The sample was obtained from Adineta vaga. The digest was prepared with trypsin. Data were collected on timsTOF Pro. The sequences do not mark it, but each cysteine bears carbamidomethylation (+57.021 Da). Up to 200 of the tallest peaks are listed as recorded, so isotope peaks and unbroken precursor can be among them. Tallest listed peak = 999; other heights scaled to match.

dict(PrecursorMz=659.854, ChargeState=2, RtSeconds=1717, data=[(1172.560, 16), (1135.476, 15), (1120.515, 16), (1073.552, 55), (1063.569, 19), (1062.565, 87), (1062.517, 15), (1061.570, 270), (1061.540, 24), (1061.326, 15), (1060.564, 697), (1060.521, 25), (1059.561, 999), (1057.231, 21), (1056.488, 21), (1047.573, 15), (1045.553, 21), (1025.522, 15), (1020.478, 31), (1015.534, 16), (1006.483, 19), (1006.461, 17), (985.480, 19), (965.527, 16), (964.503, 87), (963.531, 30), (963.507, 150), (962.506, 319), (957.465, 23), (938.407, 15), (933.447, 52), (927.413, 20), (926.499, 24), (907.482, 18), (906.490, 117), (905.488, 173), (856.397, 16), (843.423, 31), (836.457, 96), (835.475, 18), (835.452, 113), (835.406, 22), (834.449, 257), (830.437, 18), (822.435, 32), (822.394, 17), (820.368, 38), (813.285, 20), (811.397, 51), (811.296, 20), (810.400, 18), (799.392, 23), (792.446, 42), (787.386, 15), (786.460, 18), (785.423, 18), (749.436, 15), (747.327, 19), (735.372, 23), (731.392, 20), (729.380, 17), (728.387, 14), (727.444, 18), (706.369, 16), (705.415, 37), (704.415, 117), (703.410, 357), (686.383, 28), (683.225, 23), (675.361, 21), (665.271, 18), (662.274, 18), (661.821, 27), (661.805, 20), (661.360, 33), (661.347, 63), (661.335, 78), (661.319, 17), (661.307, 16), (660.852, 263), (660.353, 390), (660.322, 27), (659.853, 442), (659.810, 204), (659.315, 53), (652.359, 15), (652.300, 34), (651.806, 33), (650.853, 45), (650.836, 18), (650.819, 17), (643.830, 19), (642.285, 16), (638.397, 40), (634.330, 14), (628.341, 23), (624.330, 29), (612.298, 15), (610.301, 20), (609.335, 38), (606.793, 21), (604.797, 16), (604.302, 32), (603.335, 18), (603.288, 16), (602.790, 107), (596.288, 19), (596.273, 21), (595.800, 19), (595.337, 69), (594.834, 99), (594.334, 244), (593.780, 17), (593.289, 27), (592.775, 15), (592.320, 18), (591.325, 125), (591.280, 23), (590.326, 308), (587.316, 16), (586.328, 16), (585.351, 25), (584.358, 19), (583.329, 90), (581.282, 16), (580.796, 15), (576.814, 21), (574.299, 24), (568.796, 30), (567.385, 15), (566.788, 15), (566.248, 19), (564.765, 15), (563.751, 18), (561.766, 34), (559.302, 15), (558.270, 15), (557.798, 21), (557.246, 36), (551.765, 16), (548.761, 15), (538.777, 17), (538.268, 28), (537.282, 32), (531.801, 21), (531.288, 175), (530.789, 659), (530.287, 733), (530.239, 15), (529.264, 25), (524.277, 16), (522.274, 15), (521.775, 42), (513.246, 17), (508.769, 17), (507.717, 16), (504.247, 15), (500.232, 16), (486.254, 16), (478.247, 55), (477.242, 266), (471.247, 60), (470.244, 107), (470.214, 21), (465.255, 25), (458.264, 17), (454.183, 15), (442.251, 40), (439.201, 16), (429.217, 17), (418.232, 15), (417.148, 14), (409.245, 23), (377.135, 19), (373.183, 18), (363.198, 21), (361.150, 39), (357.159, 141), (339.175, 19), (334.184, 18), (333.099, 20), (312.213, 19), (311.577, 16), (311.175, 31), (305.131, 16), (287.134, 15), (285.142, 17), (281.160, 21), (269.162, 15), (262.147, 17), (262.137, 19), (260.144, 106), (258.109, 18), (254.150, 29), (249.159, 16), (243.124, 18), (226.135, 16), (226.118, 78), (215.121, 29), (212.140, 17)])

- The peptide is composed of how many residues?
  A total of 12 residues.

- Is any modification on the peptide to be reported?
  No.

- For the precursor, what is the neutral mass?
  In daltons, 1317.693, from (m/z − 1.00728) × 2.

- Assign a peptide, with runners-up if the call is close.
  1. MKPGAMLINTSR (0.99)

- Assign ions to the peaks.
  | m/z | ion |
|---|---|
| 262.15 | y2 |
| 363.20 | y3 |
| 477.24 | y4 |
| 590.33 | y5 |
| 703.41 | y6 |
| 834.45 | y7 |
| 905.49 | y8 |
| 962.51 | y9 |
| 1059.56 | y10 |
| 530.29 | y10(2+) |
| 594.33 | y11(2+) |
| 260.14 | b2 |
| 729.38 | b7 |
| 686.38 | y6-NH3 |
| 521.78 | y10-NH3(2+) |
| 470.24 | b9-NH3(2+) |
| 650.85 | parent-H2O(2+) |
| 659.85 | parent(2+) |
| 226.12 | PGA internal |
| 357.16 | PGAM internal |
| 583.33 | PGAMLI internal |
| 478.25 | y4 M+1 |
| 522.27 | y10-NH3(2+) M+1 |
| 530.79 | y10(2+) M+1 |
| 531.29 | y10(2+) M+2 |
| 591.33 | y5 M+1 |
| 594.83 | y11(2+) M+1 |
| 595.34 | y11(2+) M+2 |
| 660.35 | parent(2+) M+1 |
| 660.85 | parent(2+) M+2 |
| 704.42 | y6 M+1 |
| 705.42 | y6 M+2 |
| 835.45 | y7 M+1 |
| 836.46 | y7 M+2 |
| 906.49 | y8 M+1 |
| 963.51 | y9 M+1 |
| 964.50 | y9 M+2 |
| 1060.56 | y10 M+1 |
| 1061.57 | y10 M+2 |
| 1062.57 | y10 M+3 |

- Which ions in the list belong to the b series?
  b2 and b7.

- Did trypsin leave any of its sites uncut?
  Count: 0.

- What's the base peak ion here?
  mz=1059.561; ion=y10; description=the last 10 residues (PGAMLINTSR), charge 1+